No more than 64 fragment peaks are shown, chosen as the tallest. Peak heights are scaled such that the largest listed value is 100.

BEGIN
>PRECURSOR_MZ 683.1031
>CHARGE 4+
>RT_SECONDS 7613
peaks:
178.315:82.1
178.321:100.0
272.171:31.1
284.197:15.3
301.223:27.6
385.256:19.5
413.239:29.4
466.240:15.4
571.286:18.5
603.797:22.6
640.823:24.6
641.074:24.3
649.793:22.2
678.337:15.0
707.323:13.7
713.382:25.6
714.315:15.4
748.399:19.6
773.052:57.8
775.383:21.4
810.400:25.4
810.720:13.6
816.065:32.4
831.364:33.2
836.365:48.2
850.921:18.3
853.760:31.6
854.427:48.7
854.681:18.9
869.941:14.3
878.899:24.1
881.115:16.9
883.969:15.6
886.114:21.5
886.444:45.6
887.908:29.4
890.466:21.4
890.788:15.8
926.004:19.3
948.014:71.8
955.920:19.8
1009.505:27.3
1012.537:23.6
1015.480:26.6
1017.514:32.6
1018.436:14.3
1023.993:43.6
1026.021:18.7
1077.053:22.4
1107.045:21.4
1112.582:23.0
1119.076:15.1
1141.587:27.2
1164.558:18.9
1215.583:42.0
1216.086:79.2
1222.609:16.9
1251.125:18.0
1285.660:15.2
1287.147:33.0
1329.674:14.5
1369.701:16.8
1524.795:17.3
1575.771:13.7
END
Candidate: GLIEPGEDVLAAADRELKEEAGYGAR - very likely
Mods: none
Elemental formula: C117H189N33O42
Precursor error: +6.0 ppm
Bonds covered: 14 of 25
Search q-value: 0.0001
Measured neutral mass: 2728.383 Da
Order taken from the database: P5-E7, D8-A11, A12-R15, E16-L17, Y23-G24, A25-R26
Fragment ions: 466.240 y_4, 1222.609 y_11, 1017.514 y_19 2+, 773.052 y_22 3+, 816.065 y_23 3+, 853.760 y_24 3+, 707.323 z_7, 836.365 z_8, 603.797 z_11 2+, 810.400 z_15 2+, 1009.505 z_19 2+, 1215.583 z_23 2+, 810.720 z_23 3+, 886.114 z_25 3+, 284.197 b_3, 413.239 b_4, 301.223 c_3, 713.382 c_7, 1524.795 c_15, 883.969 c_17 2+, 948.014 c_18 2+, 1012.537 c_19 2+, 1077.053 c_20 2+, 1112.582 c_21 2+, 1251.125 c_24 2+, 886.444 z_25 3+ isotope, 1216.086 z_23 2+ isotope

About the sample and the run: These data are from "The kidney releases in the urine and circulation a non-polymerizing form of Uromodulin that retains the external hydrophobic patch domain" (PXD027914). The sample: organism: Homo sapiens; method: Orbitrap Fusion Lumos, trypsin digest, EThcD. The digesting enzyme was trypsin. The spectra were recorded with EThcD fragmentation.